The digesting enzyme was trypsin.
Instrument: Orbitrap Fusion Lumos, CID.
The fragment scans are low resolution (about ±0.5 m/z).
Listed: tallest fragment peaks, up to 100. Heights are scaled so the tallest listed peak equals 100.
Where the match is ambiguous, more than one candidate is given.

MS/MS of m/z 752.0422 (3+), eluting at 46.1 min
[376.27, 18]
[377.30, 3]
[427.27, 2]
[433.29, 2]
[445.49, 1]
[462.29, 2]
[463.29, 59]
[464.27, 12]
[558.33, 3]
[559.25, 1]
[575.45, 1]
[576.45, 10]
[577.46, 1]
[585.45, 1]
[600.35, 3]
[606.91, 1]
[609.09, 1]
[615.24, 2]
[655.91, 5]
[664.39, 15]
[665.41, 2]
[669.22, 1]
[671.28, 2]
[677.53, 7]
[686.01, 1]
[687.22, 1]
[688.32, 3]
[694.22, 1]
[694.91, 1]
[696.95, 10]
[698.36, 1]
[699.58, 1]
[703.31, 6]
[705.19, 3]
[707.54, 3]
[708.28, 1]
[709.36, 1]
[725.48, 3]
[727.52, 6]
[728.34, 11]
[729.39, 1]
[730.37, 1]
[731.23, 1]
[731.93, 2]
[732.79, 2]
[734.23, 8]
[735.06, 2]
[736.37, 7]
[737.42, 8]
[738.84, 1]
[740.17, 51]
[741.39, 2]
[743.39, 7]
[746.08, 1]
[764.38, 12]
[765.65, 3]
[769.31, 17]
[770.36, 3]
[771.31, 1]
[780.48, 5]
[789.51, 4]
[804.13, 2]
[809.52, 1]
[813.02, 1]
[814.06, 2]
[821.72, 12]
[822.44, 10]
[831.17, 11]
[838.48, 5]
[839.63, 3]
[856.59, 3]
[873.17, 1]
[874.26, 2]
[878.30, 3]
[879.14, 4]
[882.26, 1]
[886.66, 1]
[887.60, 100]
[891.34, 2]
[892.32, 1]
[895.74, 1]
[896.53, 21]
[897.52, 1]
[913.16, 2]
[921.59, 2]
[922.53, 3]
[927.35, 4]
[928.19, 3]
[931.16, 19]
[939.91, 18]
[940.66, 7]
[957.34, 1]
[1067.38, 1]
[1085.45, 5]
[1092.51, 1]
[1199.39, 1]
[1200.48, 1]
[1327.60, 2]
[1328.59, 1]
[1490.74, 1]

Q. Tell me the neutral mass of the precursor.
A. By the relation M = (m/z − 1.00728) × 3, M is 2253.105 Da.

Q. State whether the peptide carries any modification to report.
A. Yes, the peptide has a TMT 6/10/11-plex tag on the N-terminus, phosphorylation on S2 and a TMT 6/10/11-plex tag on K15.

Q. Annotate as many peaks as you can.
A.
mz,ion
376.27,y1
377.30,y1 M+1
427.27,b2-H3PO4
463.29,y2
464.27,y2 M+1
576.45,y3
577.46,y3 M+1
600.35,b8^2
615.24,b9-H3PO4^2
664.39,b9^2
677.53,y4
696.95,b10-H3PO4^2
740.17,b11-H3PO4^2
743.39,y11^2
764.38,y5
769.31,b4
770.36,b4 M+1
780.48,b11-H2O^2
789.51,b11^2
831.17,b12-H2O^2
838.48,b5-H2O
839.63,b5-H2O M+1
887.60,b13-H2O^2
896.53,b13^2
927.35,y6
928.19,y6 M+1
931.16,b14-H2O^2
939.91,b14^2 or y14-H2O^2
1085.45,b7
1327.60,b9
1328.59,b9 M+1

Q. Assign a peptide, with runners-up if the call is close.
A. (+229.16)-QS(+79.97)MISTQNQYSTLSK(+229.16) - confident